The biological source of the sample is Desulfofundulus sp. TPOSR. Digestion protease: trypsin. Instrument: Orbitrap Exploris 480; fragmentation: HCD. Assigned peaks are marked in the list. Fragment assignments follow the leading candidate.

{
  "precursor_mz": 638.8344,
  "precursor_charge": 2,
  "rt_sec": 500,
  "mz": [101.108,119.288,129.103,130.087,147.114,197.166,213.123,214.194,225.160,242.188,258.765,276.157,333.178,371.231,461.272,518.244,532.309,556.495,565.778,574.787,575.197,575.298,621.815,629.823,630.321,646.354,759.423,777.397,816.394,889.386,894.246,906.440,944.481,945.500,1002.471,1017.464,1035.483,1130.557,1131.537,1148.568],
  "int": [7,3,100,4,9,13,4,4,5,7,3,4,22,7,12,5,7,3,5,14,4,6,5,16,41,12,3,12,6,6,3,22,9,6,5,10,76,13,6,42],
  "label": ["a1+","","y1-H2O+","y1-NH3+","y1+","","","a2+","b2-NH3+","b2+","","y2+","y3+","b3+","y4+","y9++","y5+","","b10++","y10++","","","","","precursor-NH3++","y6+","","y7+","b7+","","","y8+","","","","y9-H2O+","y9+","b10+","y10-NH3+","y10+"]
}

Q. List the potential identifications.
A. KIEEMNAKGEK (0.99)

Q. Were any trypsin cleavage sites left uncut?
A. Total missed: 2 (after K1 and K8).

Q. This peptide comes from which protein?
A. Small ribosomal subunit protein uS19 (rpsS, A0A6N7INK8, Desulfofundulus thermobenzoicus), residues 18 to 28 (not unique: other genes encoding it, 1).

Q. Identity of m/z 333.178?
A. The m/z 333.178 peak is y3+, meaning the last 3 residues (GEK), charge 1+.